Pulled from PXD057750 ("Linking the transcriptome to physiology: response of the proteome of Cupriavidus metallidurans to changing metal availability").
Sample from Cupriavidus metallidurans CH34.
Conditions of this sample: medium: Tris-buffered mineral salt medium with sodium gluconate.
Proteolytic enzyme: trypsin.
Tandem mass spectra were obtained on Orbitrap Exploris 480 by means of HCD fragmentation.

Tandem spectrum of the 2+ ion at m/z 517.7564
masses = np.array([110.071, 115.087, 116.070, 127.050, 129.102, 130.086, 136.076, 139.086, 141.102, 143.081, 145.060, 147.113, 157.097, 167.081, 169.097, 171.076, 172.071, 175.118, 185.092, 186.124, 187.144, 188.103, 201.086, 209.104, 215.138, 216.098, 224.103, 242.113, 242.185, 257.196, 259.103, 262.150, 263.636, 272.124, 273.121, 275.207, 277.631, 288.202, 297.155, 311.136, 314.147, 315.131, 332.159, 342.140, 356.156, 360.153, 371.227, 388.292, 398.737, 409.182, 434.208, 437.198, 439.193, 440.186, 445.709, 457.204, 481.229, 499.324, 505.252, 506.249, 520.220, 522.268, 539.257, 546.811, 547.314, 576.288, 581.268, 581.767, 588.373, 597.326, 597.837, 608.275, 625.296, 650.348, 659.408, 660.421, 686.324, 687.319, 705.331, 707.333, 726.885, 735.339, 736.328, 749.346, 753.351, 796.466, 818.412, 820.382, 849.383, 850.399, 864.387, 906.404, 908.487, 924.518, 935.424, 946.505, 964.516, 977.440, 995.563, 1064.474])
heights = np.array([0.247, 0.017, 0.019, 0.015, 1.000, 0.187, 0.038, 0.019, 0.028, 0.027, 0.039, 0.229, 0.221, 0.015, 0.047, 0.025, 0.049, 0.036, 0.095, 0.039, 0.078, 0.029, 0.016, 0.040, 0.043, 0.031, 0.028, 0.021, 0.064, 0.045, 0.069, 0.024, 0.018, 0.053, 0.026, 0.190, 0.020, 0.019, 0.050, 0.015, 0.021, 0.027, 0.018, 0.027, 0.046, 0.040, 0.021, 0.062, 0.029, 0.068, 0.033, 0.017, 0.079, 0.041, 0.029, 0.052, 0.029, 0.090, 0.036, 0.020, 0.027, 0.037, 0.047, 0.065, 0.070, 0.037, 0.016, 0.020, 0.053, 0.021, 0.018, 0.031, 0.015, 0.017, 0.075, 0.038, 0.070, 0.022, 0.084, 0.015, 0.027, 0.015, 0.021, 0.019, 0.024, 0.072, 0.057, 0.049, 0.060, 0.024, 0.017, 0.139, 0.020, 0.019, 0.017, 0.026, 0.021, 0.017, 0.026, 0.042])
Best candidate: KGYFSYGGR
Estimated confidence: 0.90
Mods: none | Molecular formula: C48H67N13O13 | Calculated monoisotopic mass: 1033.4981 Da | Intensity explained: 9% | Cleavages seen: 5 of 8 | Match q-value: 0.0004 | Protein match: sn-glycerol-3-phosphate-binding periplasmic protein UgpB (ugpB, Q1LLP2) | Residues: 242-250 | Organism: Cupriavidus metallidurans
Assigned peaks: immonium Y at 136.076 | b2-17 at 169.097 | y1 at 175.118 | b2 at 186.124 | b3-17 at 332.159 | y5 at 539.257 | y6 at 686.324 | y7 at 849.383 | y8 at 906.404